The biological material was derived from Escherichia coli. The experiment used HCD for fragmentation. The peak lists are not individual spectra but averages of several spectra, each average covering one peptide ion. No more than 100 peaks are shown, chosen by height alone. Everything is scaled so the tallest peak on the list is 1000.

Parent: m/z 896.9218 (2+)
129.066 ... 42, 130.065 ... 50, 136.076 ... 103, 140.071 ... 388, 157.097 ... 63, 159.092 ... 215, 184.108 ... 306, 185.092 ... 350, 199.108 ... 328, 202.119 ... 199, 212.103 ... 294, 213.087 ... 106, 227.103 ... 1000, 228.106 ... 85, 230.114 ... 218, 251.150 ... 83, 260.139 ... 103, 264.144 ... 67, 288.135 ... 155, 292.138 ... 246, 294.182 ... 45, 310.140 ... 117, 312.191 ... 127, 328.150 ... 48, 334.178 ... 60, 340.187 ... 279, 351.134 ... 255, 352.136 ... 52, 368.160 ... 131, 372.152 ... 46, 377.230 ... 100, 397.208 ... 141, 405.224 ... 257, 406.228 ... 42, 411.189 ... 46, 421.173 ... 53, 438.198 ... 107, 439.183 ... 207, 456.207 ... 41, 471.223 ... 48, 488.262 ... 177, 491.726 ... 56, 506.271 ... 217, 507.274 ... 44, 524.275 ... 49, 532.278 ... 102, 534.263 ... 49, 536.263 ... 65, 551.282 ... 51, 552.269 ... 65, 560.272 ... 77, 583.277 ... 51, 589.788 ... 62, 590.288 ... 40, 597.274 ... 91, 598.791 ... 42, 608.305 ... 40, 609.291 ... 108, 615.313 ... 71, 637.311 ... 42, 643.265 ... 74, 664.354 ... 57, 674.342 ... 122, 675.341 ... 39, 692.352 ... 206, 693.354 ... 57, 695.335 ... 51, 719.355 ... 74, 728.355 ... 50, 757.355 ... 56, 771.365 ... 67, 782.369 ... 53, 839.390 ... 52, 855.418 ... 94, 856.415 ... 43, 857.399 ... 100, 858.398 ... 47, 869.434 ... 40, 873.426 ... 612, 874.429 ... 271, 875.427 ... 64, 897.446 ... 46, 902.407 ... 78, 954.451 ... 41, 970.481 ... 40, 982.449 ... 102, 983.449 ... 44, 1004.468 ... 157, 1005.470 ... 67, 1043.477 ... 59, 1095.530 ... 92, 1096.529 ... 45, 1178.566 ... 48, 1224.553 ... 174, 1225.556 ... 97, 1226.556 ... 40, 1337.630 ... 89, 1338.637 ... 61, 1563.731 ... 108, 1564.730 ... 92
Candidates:
- QTPEIGYMPGHLTWY 99%
Molecular formula: C84H117N19O23S
Calculated mass: 1791.8290 Da
Matched intensity: 51%
Backbone bonds with an ion: 7 of 14
Protein: Protein/nucleic acid deglycase 1 (hchA, P31658)
Stretches of unproven order: Q1-T2, P3-E4, G6-Y7, P9-G10, H11-T13, W14-Y15
Peak assignments: 368.160 y2; 719.355 y5; 873.426 y7; 1004.468 y8; 1224.553 y10; 1337.630 y11; 1563.731 y13; 782.369 y13²⁺; 230.114 b2; 456.207 b4; 855.418 y7-H2O; 212.103 b2-H2O; 213.087 b2-NH3; 310.140 b3-NH3; 438.198 b4-H2O; 439.183 b4-NH3; 551.282 b5-H2O; 552.269 b5-NH3; 608.305 b6-H2O; 609.291 b6-NH3; 771.365 b7-H2O; 902.407 b8-H2O; 597.274 b11-H2O²⁺; 202.119 a2; 292.138 internal-PGH; 328.150 internal-TPE; 334.178 internal-IGY; 340.187 internal-PEI; 352.136 internal-GYM; 397.208 internal-PEIG; 405.224 internal-PGHL; 506.271 internal-PGHLT; 560.272 internal-PEIGY; 692.352 internal-PGHLTW; 136.076 imm. Y; 159.092 imm. W; 406.228 internal-PGHL M+1; 507.274 internal-PGHLT M+1; 693.354 internal-PGHLTW M+1; 856.415 y7-H2O M+1; 874.429 y7 M+1; 875.427 y7 M+2; 1005.470 y8 M+1; 1225.556 y10 M+1; 1226.556 y10 M+2; 1338.637 y11 M+1; 1564.730 y13 M+1